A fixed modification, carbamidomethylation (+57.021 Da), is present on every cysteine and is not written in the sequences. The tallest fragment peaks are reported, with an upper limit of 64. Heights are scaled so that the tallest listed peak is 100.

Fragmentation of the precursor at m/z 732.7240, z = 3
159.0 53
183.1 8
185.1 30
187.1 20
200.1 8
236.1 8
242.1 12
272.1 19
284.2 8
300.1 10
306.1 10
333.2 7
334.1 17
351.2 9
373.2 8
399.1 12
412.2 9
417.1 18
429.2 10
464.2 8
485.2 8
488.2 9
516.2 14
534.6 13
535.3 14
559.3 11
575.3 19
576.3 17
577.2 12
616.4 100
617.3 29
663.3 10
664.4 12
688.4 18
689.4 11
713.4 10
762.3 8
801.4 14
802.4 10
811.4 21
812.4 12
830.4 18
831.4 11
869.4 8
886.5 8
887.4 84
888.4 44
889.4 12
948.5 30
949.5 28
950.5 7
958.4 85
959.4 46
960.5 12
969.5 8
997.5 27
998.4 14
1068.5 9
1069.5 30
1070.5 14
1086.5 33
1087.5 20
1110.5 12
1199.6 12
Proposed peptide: VK(+8.01)DALEFWLQAGVDGFQVR(+10.01)
Confidence: secure, 99%
Elemental formula: C89[13C]12H152N20[15N]6O28
Source protein: Amino acid transporter heavy chain SLC3A2 (SLC3A2, P08195)
Organism: Homo sapiens
Peak assignments: 185.1 (y_1); 284.2 (y_2); 412.2 (y_3); 559.3 (y_4); 616.4 (y_5); 830.4 (y_7); 887.4 (y_8); 958.4 (y_9); 1086.5 (y_10); 1199.6 (y_11); 236.1 (b_2); 351.2 (b_3); 535.3 (b_5); 664.4 (b_6); 811.4 (b_7); 997.5 (b_8); 1110.5 (b_9); 713.4 (y_6-H2O); 869.4 (y_8-H2O); 1068.5 (y_10-H2O); 1069.5 (y_10-NH3); 333.2 (b_3-H2O); 334.1 (b_3-NH3); 969.5 (a_8); 159.0 (imm. W); 617.3 (y_5 13C); 888.4 (y_8 13C); 959.4 (y_9 13C); 998.4 (b_8 13C); 1070.5 (y_10-NH3 13C); 1087.5 (y_10 13C)

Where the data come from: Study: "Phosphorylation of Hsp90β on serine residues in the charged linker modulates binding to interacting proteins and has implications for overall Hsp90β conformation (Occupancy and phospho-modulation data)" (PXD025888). Sample organism: Homo sapiens. Hsp90β immunopurified, SDS-PAGE, trypsin/LysC digestion, SILAC heavy reference mixed 1:1; or miST digestion with TiO2 phosphopeptide enrichment. Orbitrap Fusion, nanoLC C18, PRM or DDA. Acquisition was done on Orbitrap Fusion. Low-resolution MS/MS; allow 0.5 m/z on fragment masses.